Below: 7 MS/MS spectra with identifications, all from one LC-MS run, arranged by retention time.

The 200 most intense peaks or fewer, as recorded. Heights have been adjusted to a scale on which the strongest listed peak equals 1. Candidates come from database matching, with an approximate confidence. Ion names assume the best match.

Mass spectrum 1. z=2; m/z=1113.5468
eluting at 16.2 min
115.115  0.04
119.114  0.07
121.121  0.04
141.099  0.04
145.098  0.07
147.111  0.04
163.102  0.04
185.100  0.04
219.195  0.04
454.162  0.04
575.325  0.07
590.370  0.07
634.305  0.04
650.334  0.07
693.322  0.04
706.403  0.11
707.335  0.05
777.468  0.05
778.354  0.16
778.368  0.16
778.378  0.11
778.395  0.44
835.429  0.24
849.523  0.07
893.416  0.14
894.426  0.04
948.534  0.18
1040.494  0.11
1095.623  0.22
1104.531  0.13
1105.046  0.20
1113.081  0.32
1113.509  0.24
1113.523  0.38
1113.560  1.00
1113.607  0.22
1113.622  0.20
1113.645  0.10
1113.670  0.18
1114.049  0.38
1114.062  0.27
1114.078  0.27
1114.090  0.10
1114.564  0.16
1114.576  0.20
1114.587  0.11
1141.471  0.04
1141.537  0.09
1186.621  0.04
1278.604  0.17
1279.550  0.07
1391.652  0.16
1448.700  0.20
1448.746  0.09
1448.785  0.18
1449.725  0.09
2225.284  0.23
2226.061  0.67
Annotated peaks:
- 650.334: y5
- 778.378: y6
- 893.416: y7
- 1040.494: y8
- 1141.537: y9
- 1278.604: y10
- 1391.652: y11
- 706.403: b4
- 835.429: b5
- 948.534: b6
- 1186.621: b8
- 1448.746: b10
- 575.325: b3-H2O
- 1104.531: parent-H2O^2
- 1105.046: parent-NH3^2
- 1113.560: parent^2
- 115.115: tag reporter
- 119.114: tag reporter
- 121.121: tag reporter
- 894.426: y7+i
- 1449.725: b10+i
Putative peptide: (+304.21)-SSNIEIHTFN(+0.98)QSQYPR (0.98)
Mods: an iTRAQ 8-plex tag on the N-terminus and deamidation on N10
Error: -10.3 ppm
Bonds covered: 8 of 15
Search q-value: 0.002
Observed mass: 2225.079 Da

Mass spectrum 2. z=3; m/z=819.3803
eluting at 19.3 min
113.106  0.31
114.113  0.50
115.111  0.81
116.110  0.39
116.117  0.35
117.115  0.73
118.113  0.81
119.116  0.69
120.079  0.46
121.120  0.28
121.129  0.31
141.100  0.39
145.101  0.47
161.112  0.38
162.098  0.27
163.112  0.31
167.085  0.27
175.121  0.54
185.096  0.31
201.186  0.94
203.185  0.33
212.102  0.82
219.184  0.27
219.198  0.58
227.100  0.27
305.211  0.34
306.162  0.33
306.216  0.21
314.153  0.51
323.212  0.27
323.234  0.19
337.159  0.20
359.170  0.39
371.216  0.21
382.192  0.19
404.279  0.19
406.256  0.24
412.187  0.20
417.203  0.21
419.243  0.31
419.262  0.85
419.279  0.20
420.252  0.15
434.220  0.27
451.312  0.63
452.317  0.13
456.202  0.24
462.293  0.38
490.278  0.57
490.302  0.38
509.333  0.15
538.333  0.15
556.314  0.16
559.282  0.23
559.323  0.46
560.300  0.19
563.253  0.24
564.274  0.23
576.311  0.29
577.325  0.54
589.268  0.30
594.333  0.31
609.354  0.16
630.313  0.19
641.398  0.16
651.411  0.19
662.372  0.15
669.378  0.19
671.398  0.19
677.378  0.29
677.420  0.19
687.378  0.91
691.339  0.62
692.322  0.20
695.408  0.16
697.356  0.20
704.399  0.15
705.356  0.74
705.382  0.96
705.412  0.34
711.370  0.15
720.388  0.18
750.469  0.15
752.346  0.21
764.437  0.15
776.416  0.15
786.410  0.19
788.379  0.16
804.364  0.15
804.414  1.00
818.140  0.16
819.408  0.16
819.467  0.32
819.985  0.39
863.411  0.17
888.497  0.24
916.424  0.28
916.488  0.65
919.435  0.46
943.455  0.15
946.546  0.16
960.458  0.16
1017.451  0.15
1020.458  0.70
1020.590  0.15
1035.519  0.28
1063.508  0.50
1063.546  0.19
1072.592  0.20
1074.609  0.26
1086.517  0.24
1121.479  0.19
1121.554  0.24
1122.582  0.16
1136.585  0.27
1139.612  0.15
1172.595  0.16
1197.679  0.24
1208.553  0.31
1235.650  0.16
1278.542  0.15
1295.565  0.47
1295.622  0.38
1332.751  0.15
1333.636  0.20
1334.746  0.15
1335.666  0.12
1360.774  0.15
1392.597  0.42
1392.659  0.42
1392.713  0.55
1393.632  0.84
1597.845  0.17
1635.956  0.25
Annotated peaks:
- 175.121: y1
- 306.162: y2
- 434.220: y3
- 563.253: y4
- 691.339: y5
- 804.414: y6
- 919.435: y7
- 1020.458: y8
- 1121.554: y9
- 1208.553: y10
- 1295.565: y11
- 1392.659: y12
- 419.262: b1
- 490.302: b2
- 577.325: b3
- 705.382: b4
- 916.488: b6
- 1063.546: b7
- 417.203: y3-NH3
- 337.159: y5-H2O^2
- 786.410: y6-H2O
- 1278.542: y11-NH3
- 559.323: b3-H2O
- 560.300: b3-NH3
- 687.378: b4-H2O
- 462.293: a2
- 888.497: a6
- 359.170: internal PNF
- 305.211: tag ion
- 113.106: tag reporter
- 114.113: tag reporter
- 115.111: tag reporter
- 116.110: tag reporter
- 116.117: tag reporter
- 117.115: tag reporter
- 118.113: tag reporter
- 119.116: tag reporter
- 121.120: tag reporter
Putative peptide: (+304.21)-NASQPNFPSSTTDLQEQMR picked at isotope +1 (0.99)
Mods: an iTRAQ 8-plex tag on the N-terminus
Bonds covered: 17 of 18
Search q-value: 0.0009
Observed mass: 2455.119 Da (M+1 peak)

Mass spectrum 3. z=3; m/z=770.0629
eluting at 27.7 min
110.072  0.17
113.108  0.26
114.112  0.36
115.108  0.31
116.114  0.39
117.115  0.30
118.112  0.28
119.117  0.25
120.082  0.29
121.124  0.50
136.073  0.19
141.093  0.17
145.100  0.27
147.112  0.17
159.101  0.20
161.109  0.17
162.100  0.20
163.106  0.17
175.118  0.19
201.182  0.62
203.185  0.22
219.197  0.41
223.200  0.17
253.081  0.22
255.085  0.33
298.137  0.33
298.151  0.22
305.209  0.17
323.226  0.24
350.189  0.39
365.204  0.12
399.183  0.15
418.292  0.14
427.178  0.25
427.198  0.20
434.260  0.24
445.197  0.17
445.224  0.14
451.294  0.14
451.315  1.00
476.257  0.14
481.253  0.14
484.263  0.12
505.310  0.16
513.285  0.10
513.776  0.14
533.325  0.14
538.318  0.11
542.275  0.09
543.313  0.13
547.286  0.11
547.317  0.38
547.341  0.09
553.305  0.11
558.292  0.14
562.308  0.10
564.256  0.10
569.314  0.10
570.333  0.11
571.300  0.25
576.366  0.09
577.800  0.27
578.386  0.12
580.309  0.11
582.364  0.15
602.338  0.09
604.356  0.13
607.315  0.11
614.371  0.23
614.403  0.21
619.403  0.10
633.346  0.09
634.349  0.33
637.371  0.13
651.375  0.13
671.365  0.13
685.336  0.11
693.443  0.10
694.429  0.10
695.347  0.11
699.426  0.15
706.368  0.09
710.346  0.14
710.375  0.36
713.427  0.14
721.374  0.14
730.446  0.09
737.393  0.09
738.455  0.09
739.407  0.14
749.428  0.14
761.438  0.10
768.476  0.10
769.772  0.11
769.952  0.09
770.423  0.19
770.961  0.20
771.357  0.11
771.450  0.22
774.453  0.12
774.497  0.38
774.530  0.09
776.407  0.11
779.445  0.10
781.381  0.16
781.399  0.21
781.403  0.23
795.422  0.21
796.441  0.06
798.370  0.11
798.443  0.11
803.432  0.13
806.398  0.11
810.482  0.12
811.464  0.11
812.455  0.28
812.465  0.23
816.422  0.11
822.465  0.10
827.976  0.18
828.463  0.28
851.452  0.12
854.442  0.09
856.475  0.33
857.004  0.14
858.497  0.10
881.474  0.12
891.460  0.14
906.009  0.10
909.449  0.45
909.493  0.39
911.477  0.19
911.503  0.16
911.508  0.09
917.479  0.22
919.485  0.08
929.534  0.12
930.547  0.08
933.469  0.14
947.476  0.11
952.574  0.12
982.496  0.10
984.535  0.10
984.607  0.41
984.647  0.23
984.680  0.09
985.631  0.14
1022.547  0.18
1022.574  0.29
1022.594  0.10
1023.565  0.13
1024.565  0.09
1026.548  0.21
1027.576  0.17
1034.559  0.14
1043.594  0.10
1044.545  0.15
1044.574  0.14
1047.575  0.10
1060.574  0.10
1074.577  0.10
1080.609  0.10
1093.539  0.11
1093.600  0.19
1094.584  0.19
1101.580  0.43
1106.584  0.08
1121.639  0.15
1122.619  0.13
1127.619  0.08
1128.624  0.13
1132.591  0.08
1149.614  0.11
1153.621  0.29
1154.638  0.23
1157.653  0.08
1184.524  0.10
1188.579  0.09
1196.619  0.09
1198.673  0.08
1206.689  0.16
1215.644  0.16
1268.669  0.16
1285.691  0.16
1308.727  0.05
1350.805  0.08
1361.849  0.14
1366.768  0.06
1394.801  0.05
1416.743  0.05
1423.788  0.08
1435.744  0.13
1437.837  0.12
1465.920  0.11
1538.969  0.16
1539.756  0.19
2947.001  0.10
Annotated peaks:
- 451.315: y1
- 614.371: y2
- 713.427: y3
- 828.463: y4
- 1044.545: y6
- 1101.580: y7
- 1285.691: y9
- 476.257: b2
- 547.317: b3
- 710.375: b4
- 781.403: b5
- 909.493: b6
- 1022.547: b7
- 1093.600: b8
- 1206.689: b9
- 810.482: y4-H2O
- 811.464: y4-NH3
- 1026.548: y6-H2O
- 513.776: y6-H2O^2
- 542.275: y7-H2O^2
- 1196.619: y8-H2O
- 1268.669: y9-NH3
- 634.349: y9-H2O^2
- 891.460: b6-H2O
- 881.474: a6
- 136.073: imm. Y
- 305.209: tag ion
- 113.108: tag reporter
- 114.112: tag reporter
- 115.108: tag reporter
- 116.114: tag reporter
- 117.115: tag reporter
- 118.112: tag reporter
- 119.117: tag reporter
- 812.455: y4-NH3+i
- 812.465: y4-NH3+i
- 1023.565: b7+i
- 1024.565: b7+2i
Putative peptide: (+304.21)-GNAYAQIAIGTDDVYK(+304.21) picked at isotope +1 (0.90)
Mods: an iTRAQ 8-plex tag on the N-terminus and an iTRAQ 8-plex tag on K16
Bonds covered: 13 of 15
Observed mass: 2307.167 Da (M+1 peak)

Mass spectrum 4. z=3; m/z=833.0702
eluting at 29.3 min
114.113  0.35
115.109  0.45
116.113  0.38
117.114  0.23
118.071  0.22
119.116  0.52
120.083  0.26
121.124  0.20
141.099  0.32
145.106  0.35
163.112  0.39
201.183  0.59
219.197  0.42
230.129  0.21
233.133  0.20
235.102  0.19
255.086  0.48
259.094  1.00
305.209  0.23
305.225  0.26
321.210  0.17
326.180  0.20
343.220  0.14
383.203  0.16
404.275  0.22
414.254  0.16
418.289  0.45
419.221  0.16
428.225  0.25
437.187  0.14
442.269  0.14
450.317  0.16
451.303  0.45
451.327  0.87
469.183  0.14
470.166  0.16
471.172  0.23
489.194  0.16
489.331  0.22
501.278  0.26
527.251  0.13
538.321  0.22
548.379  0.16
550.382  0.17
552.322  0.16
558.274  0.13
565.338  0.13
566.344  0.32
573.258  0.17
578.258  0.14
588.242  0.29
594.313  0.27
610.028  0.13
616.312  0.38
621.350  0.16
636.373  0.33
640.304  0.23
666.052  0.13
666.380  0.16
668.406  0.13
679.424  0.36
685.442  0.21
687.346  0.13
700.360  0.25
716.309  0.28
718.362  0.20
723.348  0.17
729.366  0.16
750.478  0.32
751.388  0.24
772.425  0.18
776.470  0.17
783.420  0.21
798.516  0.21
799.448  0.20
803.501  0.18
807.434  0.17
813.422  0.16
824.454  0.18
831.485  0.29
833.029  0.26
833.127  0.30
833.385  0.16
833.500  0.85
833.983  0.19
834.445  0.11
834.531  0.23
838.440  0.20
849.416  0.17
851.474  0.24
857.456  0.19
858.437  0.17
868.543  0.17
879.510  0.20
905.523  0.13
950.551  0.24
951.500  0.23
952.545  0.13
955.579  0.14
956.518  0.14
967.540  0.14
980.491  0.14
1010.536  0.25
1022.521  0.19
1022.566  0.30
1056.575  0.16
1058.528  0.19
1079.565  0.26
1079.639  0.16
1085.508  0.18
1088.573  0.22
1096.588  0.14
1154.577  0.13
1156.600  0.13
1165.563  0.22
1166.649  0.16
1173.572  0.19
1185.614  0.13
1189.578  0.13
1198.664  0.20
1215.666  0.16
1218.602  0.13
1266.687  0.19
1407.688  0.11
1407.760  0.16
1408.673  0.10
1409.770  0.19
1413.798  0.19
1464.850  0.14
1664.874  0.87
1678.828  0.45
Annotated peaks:
- 343.220: y3
- 414.254: y4
- 501.278: y5
- 616.312: y6
- 729.366: y7
- 857.456: y8
- 956.518: y9
- 1215.666: y12
- 489.331: b2
- 636.373: b3
- 951.500: b6
- 1022.566: b7
- 326.180: y3-NH3
- 1096.588: y11-H2O
- 305.209: tag ion
- 114.113: tag reporter
- 115.109: tag reporter
- 116.113: tag reporter
- 117.114: tag reporter
- 119.116: tag reporter
Putative peptide: (+304.21)-AIM(+15.99)ISDAMETGTVQIN(+0.98)SAPAR (0.90)
Mods: an iTRAQ 8-plex tag on the N-terminus, oxidation on M3 and deamidation on N16
Error: -24.8 ppm
Bonds covered: 12 of 20
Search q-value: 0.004
Observed mass: 2496.189 Da

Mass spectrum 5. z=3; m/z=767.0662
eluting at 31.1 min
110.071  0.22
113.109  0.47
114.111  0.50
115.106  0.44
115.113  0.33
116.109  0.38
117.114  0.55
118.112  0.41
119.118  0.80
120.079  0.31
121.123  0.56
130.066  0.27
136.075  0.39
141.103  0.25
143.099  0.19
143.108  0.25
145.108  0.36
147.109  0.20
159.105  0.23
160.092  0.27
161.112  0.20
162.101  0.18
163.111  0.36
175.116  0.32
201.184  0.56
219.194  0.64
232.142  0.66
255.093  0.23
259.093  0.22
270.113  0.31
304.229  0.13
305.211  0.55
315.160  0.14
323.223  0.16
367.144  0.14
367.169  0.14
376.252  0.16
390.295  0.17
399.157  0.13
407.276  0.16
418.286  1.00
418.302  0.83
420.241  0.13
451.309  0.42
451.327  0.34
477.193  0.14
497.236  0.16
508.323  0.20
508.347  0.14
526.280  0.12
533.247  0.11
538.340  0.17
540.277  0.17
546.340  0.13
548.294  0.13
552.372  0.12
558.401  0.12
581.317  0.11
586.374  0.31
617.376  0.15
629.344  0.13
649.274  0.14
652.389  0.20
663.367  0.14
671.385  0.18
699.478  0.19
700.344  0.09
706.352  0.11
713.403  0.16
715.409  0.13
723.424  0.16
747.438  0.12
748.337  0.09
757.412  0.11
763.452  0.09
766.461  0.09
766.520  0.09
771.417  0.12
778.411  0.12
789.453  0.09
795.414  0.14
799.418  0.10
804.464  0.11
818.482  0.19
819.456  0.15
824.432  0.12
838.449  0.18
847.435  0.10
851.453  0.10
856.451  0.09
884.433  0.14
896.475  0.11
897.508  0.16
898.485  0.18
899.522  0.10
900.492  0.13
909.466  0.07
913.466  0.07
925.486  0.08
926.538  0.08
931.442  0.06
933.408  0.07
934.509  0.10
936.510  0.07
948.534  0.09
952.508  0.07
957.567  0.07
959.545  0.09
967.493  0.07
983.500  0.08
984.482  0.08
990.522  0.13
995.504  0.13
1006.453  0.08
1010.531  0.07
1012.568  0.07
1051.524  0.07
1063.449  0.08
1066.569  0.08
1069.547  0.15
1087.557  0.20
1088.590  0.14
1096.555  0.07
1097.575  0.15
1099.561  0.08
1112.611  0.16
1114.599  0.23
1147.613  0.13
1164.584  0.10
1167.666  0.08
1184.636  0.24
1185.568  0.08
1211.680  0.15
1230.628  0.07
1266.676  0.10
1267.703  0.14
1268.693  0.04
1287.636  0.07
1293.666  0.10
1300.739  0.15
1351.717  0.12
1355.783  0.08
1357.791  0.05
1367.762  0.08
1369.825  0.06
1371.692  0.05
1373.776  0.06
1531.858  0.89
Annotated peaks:
- 451.327: y1
- 508.347: y2
- 671.385: y3
- 818.482: y4
- 990.522: y6
- 1087.557: y7
- 1184.636: y8
- 418.302: b1
- 586.374: b3
- 699.478: b4
- 1114.599: b8
- 1211.680: b9
- 1069.547: y7-H2O
- 1097.575: b8-NH3
- 390.295: a1
- 558.401: a3
- 136.075: imm. Y
- 305.211: tag ion
- 113.109: tag reporter
- 114.111: tag reporter
- 115.106: tag reporter
- 115.113: tag reporter
- 116.109: tag reporter
- 117.114: tag reporter
- 118.112: tag reporter
- 119.118: tag reporter
Putative peptide: (+304.21)-LPALQDDGPPGDFYGK(+304.21) picked at isotope +1 (0.98)
Mods: an iTRAQ 8-plex tag on the N-terminus and an iTRAQ 8-plex tag on K16
Bonds covered: 10 of 15
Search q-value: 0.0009
Observed mass: 2298.177 Da (M+1 peak)

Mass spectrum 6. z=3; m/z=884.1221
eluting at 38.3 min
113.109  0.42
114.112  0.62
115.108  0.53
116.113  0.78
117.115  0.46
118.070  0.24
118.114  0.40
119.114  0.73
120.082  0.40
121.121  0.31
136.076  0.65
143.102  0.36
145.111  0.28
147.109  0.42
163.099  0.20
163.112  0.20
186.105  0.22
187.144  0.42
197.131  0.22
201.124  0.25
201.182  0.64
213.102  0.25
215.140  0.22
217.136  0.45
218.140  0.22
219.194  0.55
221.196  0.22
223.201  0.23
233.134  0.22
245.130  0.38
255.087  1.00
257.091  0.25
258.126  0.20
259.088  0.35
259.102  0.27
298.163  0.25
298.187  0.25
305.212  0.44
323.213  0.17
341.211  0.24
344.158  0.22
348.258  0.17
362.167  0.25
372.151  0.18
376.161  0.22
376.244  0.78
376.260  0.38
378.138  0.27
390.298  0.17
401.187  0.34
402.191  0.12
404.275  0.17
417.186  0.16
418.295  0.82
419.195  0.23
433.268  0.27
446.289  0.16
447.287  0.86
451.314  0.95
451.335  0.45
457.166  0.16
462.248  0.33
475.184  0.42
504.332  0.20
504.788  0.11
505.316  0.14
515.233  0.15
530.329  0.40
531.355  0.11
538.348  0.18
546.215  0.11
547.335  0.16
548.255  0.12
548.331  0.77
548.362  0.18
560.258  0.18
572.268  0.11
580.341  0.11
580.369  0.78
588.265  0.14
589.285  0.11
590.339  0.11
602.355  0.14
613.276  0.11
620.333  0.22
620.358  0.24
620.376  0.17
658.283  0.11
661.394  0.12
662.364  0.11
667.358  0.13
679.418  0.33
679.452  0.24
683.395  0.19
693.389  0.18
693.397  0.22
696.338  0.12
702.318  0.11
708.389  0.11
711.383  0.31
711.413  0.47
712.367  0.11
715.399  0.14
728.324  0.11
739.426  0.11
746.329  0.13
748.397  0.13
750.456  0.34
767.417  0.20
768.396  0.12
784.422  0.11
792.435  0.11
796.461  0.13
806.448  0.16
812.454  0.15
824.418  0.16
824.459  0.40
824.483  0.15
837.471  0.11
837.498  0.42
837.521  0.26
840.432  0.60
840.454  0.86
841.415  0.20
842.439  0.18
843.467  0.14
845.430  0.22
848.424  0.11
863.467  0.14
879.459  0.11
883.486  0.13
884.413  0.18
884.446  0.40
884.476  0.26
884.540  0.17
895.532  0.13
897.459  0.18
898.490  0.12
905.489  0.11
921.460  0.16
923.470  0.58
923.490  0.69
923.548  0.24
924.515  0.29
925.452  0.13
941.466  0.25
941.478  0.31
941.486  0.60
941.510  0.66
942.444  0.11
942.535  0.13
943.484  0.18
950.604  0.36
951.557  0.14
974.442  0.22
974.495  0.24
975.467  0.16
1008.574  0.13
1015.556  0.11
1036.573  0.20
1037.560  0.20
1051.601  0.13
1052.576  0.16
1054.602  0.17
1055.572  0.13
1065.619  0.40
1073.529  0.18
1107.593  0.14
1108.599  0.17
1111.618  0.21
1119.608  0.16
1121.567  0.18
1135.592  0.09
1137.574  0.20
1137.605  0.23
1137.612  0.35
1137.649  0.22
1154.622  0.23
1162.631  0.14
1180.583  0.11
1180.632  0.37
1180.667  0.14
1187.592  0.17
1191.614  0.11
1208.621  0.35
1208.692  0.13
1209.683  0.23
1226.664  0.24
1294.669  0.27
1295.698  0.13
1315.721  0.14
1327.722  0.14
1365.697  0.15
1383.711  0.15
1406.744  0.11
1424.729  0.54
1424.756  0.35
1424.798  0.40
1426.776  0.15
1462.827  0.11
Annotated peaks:
- 451.314: y1
- 580.369: y2
- 679.418: y3
- 750.456: y4
- 837.498: y5
- 950.604: y6
- 1065.619: y7
- 1180.632: y8
- 1327.722: y9
- 1424.756: y10
- 748.397: y11^2
- 376.244: b1
- 447.287: b2
- 548.331: b3
- 711.383: b4
- 840.432: b5
- 941.486: b6
- 1054.602: b7
- 1226.664: b9
- 661.394: y3-H2O
- 1162.631: y8-H2O
- 1406.744: y10-H2O
- 897.459: y14-NH3^2
- 530.329: b3-H2O
- 693.389: b4-H2O
- 923.470: b6-H2O
- 1036.573: b7-H2O
- 1137.612: b8-H2O
- 1208.621: b9-H2O
- 348.258: a1
- 683.395: a4
- 812.454: a5
- 475.184: internal PFN(+0.98)D
- 588.265: internal PFN(+0.98)DL
- 136.076: imm. Y
- 305.212: tag ion
- 113.109: tag reporter
- 114.112: tag reporter
- 115.108: tag reporter
- 116.113: tag reporter
- 117.115: tag reporter
- 118.114: tag reporter
- 119.114: tag reporter
- 121.121: tag reporter
- 1037.560: b7-H2O+i
Putative peptide: (+304.21)-AATYETLTAPFN(+0.98)DLSAVEK(+304.21) (0.98)
Mods: an iTRAQ 8-plex tag on the N-terminus, deamidation on N12 and an iTRAQ 8-plex tag on K19
Error: -20.9 ppm
Bonds covered: 18 of 18
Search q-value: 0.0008
Observed mass: 2649.344 Da

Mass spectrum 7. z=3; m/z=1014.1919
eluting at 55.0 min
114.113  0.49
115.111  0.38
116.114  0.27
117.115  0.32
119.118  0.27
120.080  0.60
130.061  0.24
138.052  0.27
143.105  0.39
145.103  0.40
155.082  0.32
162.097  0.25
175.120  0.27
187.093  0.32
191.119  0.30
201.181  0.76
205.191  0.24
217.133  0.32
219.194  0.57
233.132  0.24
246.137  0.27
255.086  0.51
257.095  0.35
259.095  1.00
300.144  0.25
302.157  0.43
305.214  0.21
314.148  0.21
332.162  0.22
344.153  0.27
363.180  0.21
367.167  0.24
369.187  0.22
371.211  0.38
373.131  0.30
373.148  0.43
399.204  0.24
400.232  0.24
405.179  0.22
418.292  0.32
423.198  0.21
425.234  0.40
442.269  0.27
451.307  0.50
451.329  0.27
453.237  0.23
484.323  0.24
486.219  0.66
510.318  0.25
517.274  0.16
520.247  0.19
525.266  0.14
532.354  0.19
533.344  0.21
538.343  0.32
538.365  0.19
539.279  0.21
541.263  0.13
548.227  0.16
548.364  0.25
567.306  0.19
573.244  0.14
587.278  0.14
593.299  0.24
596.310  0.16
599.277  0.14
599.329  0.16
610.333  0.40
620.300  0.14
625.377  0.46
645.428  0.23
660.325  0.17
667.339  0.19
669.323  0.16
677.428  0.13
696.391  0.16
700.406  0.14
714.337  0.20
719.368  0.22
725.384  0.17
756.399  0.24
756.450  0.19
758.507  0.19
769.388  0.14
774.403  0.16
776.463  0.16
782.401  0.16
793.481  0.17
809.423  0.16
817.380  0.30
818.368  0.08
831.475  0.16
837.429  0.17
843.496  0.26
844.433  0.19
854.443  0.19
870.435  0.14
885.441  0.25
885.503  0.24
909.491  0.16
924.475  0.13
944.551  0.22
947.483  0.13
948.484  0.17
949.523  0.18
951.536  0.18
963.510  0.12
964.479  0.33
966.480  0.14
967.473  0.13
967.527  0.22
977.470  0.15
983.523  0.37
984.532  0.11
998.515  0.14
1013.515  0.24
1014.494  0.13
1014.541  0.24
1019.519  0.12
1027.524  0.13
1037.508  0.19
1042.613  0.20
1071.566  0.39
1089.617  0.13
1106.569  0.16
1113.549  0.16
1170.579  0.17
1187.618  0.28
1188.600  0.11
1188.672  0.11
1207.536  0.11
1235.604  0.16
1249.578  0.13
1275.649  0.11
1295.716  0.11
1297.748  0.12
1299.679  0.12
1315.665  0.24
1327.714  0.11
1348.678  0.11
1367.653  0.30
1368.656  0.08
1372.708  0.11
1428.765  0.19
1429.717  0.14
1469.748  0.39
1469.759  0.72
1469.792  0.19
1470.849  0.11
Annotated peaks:
- 451.329: y1
- 538.343: y2
- 625.377: y3
- 756.399: y4
- 885.441: y5
- 1071.566: y7
- 1315.665: y9
- 1372.708: y10
- 1469.759: y11
- 1037.508: y16^2
- 442.269: b4
- 854.443: b9
- 967.527: b10
- 966.480: y6-H2O
- 964.479: y15-NH3^2
- 1170.579: y19-NH3^2
- 425.234: b4-NH3
- 539.279: b5-NH3
- 610.333: b6-NH3
- 667.339: b7-NH3
- 837.429: b9-NH3
- 949.523: b10-H2O
- 114.113: tag reporter
- 115.111: tag reporter
- 116.114: tag reporter
- 117.115: tag reporter
- 119.118: tag reporter
- 967.473: y6-H2O+i
Putative peptide: QSLINAGGIIEQSFLPGPFSVEMSSK(+304.21) (0.90)
Mods: an iTRAQ 8-plex tag on K26
Error: -11.7 ppm
Bonds covered: 12 of 25
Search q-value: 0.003
Observed mass: 3039.554 Da

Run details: Organism(s): Arachis hypogaea. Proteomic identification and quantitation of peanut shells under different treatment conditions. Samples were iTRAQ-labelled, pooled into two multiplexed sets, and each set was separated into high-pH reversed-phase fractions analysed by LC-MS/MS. Experimental condition: run type: fraction series; material: shell; extract: high-pH reversed-phase peptide fraction; itraq channels: mixed treatment conditions. Digestion protease: trypsin. Mass spectrometer used: TripleTOF 5600.